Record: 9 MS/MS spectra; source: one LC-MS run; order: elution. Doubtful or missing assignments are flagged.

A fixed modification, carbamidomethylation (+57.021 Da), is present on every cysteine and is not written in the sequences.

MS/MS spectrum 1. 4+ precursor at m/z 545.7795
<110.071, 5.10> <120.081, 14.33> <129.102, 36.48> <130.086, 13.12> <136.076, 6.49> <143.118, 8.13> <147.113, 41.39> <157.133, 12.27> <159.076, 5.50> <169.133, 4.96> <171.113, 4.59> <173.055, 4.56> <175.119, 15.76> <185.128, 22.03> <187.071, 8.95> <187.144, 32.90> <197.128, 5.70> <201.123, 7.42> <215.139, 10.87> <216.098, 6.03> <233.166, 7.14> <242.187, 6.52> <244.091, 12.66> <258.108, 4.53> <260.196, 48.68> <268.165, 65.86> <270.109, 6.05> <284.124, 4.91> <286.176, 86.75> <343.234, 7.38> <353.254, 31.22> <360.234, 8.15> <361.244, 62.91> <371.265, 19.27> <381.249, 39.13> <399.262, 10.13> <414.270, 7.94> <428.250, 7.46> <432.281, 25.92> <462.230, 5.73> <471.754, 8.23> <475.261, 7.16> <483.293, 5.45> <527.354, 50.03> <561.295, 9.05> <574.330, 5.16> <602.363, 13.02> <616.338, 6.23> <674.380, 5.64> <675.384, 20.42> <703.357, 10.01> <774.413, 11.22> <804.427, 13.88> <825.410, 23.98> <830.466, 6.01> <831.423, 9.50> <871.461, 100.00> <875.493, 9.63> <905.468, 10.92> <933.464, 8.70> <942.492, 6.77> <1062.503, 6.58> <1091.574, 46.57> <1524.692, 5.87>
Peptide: KEGLPADGGVGDAAAPGDGKLER
How sure: 0.90
Alternatives: none found
Modifications: none | Formula: C91H150N28O34 | Precursor error: +0.9 ppm | Residues whose order the peaks leave open: K1-G3, P5-G9, V10-A14, G17-D18, G19-E22
Fragment annotation: y1 175.119 | y5 602.363 | y7 774.413 | y8 871.461 | y9 942.492 | y9++ 471.754 | y20++ 933.464 | b4 428.250 | b9 825.410
Further peaks fit a co-eluting peptide: LGEEFEEETVDGRK/3 at m/z 546.59, with y1 147.113 | b2 171.113 | y3 360.234 | y4 475.261 | y5 574.330 | y9 1062.503

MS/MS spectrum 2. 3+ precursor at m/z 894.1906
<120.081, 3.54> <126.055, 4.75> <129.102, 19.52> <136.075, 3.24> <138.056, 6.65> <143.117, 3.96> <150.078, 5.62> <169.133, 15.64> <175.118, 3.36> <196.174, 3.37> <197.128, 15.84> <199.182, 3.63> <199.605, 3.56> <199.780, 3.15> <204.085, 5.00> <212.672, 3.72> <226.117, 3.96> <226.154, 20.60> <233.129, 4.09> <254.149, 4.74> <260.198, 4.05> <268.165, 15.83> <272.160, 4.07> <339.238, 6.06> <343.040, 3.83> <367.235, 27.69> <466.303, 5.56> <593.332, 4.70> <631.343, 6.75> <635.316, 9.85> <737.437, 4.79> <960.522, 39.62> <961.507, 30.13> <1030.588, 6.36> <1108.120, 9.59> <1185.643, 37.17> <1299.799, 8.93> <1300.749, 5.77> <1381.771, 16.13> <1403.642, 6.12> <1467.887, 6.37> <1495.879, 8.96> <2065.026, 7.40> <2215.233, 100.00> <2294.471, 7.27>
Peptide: VPVAVPVDRPVAVPVPKPYPVEVTR
How sure: 0.90
Alternatives: none found
Modifications: none | Formula: C126H206N32O32 | Precursor error: +0.9 ppm | Residues whose order the peaks leave open: V1-P2, V3-A4, P6-P10, V11-V13, P14-V15, P16-K17, P18-T24
Fragment annotation: y1 175.118 | y8 960.522 | y10 1185.643 | y10++ 593.332 | y12 1381.771 | y20 2215.233 | y20++ 1108.120 | b2 197.128 | b4 367.235 | b5 466.303 | b10 1030.588 | b13 1299.799 | b15 1495.879 | a2 169.133 | a4 339.238 | a15 1467.887 | int. PK 226.154 | int. PVA 268.165 | immonium Y 136.075

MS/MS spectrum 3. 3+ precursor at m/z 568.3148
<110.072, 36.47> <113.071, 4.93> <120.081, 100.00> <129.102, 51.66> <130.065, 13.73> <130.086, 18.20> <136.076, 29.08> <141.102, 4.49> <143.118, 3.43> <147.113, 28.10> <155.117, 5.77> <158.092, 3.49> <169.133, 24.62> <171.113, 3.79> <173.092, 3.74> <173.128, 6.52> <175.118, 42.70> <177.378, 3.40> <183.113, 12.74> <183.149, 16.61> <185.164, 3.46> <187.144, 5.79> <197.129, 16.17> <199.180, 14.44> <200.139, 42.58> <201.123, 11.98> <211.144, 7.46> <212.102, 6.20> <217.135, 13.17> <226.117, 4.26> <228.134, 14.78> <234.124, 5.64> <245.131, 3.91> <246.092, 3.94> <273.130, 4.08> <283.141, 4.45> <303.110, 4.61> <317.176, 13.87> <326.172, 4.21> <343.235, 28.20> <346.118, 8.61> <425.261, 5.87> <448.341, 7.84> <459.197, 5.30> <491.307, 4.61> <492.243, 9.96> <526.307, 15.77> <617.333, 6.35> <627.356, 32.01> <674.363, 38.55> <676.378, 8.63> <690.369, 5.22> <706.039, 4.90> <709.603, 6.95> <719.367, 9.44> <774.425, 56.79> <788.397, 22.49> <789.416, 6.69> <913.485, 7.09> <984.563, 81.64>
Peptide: NLTDKFPLFTTIHR
How sure: 0.99
Alternatives: none found
Modifications: none | Formula: C79H123N21O21 | Precursor error: +1.4 ppm | Residues whose order the peaks leave open: N1-L2, T3-F6, P7-L8, I12-H13
Fragment annotation: y1 175.118 | y3 425.261 | y4 526.307 | y5 627.356 | y6 774.425 | y8 984.563 | b2 228.134 | b6 719.367 | y1-NH3 158.092 | a2 200.139 | int. PL-CO 183.149 | int. PL 211.144 | int. TDKF 492.243 | immonium H 110.072 | immonium F 120.081

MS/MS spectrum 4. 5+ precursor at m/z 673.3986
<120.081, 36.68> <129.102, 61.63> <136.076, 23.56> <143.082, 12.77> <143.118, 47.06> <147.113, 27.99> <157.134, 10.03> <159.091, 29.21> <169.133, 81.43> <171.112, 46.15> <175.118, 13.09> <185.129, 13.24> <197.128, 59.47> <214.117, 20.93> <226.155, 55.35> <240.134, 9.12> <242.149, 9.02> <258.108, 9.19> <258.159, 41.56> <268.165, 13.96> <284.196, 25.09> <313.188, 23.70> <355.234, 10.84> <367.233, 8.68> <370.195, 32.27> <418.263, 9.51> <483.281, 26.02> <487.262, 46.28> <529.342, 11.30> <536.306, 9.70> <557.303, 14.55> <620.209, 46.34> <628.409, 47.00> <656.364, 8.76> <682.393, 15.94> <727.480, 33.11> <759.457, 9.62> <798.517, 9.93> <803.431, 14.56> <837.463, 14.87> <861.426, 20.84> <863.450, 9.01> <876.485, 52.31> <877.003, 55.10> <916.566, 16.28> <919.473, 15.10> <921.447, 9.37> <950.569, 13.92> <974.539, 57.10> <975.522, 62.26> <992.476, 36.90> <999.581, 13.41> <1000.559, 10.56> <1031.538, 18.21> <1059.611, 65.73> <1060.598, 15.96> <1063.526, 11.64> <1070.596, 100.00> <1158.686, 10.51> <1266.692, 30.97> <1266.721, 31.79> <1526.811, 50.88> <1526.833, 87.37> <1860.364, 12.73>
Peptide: VAIAIQEKPVAVPVPVPKPYPVPVDRPYPVK
How sure: 0.90
Alternatives: none found
Modifications: none | Formula: C162H260N38O39 | Precursor error: +1.1 ppm | Residues whose order the peaks leave open: V1-A2, I5-P9, V10-V14, P15-V16, P17-K18, P19-Y20, P21-V22, P23-D25, R26-V30
Fragment annotation: y1 147.113 | y6 759.457 | y9 1070.596 | y11 1266.721 | y13 1526.833 | y15++ 876.485 | y17++ 974.539 | b2 171.112 | b3 284.196 | b4 355.234 | b9 950.569 | y1-H2O 129.102 | a2 143.118 | int. PVA 268.165 | int. AIQ 313.188 | int. PVAV 367.233 | int. PVPKPY 682.393 | immonium Y 136.076

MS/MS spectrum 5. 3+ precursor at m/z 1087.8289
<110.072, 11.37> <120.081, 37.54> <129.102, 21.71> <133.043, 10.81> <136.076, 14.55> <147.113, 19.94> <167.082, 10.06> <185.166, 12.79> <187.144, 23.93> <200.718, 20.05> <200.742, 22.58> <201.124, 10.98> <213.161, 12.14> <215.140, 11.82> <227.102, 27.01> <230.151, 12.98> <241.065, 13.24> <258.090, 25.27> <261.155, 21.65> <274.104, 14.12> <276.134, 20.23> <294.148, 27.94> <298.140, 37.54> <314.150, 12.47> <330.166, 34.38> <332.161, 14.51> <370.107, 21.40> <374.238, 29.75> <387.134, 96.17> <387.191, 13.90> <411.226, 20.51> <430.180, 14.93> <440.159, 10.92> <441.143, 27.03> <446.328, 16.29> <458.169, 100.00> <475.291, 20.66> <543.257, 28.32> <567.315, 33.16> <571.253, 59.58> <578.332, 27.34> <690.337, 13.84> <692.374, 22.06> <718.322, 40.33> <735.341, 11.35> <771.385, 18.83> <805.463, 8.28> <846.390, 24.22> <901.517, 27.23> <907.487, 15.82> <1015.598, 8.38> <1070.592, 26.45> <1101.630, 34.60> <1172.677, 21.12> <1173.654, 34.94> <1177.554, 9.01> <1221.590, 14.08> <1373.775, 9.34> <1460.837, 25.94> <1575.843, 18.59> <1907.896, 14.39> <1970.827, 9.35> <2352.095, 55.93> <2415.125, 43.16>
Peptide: CPEALFQPSFLGM(+15.99)ESCGIHETVYNSIMK
How sure: 0.60
Alternatives: CPEALFQPSFLGMESCGIHETVYNSIM(+15.99)K [0.25]
These differ only in where the modification sits.
Fragment annotation, assuming the first: y1 147.113 | y10 1221.590 | b2 258.090 | b3 387.134 | b4 458.169 | b5 571.253 | b6 718.322 | y1-H2O 129.102 | y21-CH4SO 2352.095 | b4-H2O 440.159 | a1 133.043 | a5 543.257 | int. PEA 298.140 | int. PSF-H2O 314.150 | int. ETV 330.166 | int. PSF 332.161 | int. PEAL 411.226 | immonium H 110.072 | immonium F 120.081 | immonium Y 136.076

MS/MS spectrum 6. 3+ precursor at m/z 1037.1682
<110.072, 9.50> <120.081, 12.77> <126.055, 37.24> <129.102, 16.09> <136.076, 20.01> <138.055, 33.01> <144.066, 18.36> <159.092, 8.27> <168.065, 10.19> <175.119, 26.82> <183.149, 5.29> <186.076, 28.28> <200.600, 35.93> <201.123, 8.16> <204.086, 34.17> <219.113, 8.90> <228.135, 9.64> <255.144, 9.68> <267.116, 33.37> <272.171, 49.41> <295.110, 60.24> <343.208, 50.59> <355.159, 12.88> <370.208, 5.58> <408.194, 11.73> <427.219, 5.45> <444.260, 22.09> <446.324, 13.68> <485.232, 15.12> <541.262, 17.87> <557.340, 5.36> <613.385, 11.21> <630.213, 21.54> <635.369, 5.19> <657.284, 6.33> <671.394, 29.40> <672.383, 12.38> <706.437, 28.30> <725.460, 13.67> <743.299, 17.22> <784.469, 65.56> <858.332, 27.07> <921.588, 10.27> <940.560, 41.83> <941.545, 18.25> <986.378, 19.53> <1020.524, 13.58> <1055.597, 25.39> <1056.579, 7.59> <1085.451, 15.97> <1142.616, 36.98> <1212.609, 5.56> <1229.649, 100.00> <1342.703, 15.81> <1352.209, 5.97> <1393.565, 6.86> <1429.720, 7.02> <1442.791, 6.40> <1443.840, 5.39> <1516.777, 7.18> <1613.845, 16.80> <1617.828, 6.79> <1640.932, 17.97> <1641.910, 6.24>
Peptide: YMIPEQCDIDQVTSSLSSDGVLNITAPR
How sure: 0.99
Alternatives: none found
Modifications: only the fixed ones | Formula: C131H213N35O48S2 | Precursor error: +2.7 ppm | Residues whose order the peaks leave open: Y1-M2, P4-Q11, S14-L16, G20-V21
Fragment annotation: y1 175.119 | y2 272.171 | y3 343.208 | y4 444.260 | y5 557.340 | y6 671.394 | y7 784.469 | y9 940.560 | y10 1055.597 | y11 1142.616 | y12 1229.649 | y15 1516.777 | y16 1617.828 | b2 295.110 | b3 408.194 | b11 1393.565 | y2-NH3 255.144 | y12-NH3 1212.609 | a2 267.116 | int. VT 201.123 | int. QV 228.135 | int. PEQ 355.159 | int. PEQCDI 743.299 | immonium Y 136.076

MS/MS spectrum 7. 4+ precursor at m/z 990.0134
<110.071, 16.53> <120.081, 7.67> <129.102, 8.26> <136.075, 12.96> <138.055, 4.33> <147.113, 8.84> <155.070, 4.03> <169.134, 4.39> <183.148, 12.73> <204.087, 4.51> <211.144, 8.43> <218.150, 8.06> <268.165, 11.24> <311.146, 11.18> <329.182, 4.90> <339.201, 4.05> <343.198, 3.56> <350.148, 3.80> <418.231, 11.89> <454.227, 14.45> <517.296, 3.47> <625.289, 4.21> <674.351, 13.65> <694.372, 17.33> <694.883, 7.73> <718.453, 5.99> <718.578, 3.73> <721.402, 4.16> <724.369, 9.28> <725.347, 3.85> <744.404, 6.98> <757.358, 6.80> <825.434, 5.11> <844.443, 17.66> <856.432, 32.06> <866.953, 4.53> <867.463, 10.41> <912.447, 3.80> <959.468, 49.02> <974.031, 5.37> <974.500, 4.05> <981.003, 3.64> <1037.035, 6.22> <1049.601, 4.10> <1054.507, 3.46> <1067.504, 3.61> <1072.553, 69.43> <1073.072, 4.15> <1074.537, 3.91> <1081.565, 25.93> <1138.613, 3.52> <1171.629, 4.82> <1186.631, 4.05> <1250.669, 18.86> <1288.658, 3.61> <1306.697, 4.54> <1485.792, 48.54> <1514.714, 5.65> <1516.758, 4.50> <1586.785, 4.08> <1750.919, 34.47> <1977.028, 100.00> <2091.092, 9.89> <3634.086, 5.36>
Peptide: NTLGYAHVPALIHVYTPVSGAPLGADGNVIDTPEVAEAK
How sure: 0.99
Alternatives: none found
Modifications: none | Formula: C178H278N46O56 | Precursor error: -1.9 ppm | Residues whose order the peaks leave open: N1-L3, G4-H7, P9-I12, V14-Y15, P17-V18, S19-G20, P22-L23, G24-N28, T32-E34, A36-E37
Fragment annotation: y1 147.113 | y2 218.150 | y4 418.231 | y5 517.296 | y8 844.443 | y9 959.468 | y10 1072.553 | y11 1171.629 | b3 329.182 | b7 757.358 | b8 856.432 | b12 1250.669 | b13++ 694.372 | b15++ 825.434 | b16 1750.919 | b18++ 974.031 | b20 2091.092 | b21++ 1081.565 | b23++ 1186.631 | y1-H2O 129.102 | b16-H2O++ 866.953 | b16-NH3++ 867.463 | b20-H2O++ 1037.035 | b21-NH3++ 1073.072 | int. PL-CO 183.148 | int. PL 211.144 | int. VPA 268.165 | int. GAPL 339.201 | int. PLGAD 454.227 | immonium H 110.071 | immonium Y 136.075

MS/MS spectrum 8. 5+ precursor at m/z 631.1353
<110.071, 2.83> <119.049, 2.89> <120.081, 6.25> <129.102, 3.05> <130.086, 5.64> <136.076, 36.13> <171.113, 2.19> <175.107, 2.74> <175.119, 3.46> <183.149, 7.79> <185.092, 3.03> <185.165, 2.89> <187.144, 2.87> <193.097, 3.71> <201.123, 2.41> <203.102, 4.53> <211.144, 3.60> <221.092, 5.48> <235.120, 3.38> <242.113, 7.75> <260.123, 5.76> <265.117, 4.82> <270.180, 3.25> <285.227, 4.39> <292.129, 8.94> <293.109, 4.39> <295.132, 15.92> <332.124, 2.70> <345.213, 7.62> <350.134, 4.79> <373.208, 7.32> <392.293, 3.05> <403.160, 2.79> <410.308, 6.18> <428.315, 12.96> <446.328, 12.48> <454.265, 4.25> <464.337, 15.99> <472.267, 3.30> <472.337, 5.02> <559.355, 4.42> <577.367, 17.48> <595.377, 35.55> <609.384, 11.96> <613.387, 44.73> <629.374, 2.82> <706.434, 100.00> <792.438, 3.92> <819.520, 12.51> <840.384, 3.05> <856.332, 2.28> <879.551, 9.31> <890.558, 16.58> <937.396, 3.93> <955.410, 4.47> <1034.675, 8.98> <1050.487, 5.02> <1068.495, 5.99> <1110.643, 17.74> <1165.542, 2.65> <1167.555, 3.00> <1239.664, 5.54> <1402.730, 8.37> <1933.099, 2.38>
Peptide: TTGIVLDSGDGVSHTVPIYEGYALPHAILR
How sure: 0.90
Alternatives: none found
Modifications: none | Formula: C142H223N37O44 | Precursor error: +1.6 ppm | Residues whose order the peaks leave open: V5-E20, G21-Y22, H26-L29
Fragment annotation: y1 175.119 | y5 609.384 | y6 706.434 | y7 819.520 | y8 890.558 | y10 1110.643 | b2 203.102 | b3 260.123 | b4 373.208 | b2-H2O 185.092 | b3-H2O 242.113 | b5-H2O 454.265 | a2 175.107 | a4 345.213 | int. GI 171.113 | int. PI-CO 183.149 | int. GY-CO 193.097 | int. TV 201.123 | int. PI 211.144 | int. GY 221.092 | int. PH 235.120 | int. GIV 270.180 | int. GYA 292.129 | int. YEG-H2O 332.124 | int. YEG 350.134 | immonium H 110.071 | immonium Y 136.076

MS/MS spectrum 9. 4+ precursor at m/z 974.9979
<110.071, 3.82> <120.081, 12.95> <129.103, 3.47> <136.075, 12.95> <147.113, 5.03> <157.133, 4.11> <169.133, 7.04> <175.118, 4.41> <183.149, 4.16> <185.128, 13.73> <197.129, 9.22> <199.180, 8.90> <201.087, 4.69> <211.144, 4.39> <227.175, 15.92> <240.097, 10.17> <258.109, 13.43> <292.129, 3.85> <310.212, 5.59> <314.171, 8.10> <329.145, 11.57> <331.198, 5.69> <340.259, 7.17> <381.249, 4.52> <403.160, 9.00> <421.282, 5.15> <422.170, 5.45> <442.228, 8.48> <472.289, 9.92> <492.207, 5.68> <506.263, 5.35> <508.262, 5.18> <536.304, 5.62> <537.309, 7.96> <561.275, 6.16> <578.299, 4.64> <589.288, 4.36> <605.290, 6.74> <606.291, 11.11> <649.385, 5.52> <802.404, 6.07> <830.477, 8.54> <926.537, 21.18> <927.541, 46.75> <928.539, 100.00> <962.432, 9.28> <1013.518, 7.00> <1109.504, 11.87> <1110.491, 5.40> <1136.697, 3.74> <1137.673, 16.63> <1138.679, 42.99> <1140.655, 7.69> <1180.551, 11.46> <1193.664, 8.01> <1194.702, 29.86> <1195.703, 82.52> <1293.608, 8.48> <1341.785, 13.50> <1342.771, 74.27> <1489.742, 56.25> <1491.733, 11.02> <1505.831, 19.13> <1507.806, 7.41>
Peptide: LLIVTDPSTDHQPITEASYVNIPVIAFCNTDSPLR
How sure: 0.90
Alternatives: none found
Modifications: only the fixed ones | Formula: C173H274N44O56S | Precursor error: -1.1 ppm | Residues whose order the peaks leave open: V4-I22, P23-I25, N29-D31, S32-L34
Fragment annotation: y1 175.118 | y4 472.289 | y7 802.404 | y8 962.432 | y9 1109.504 | y10 1180.551 | y13 1489.742 | b2 227.175 | b3 340.259 | a2 199.180 | immonium H 110.071 | immonium F 120.081 | immonium Y 136.075

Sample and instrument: Derived from Apis mellifera. Peptides were generated by digestion with trypsin. Instrument = Q Exactive.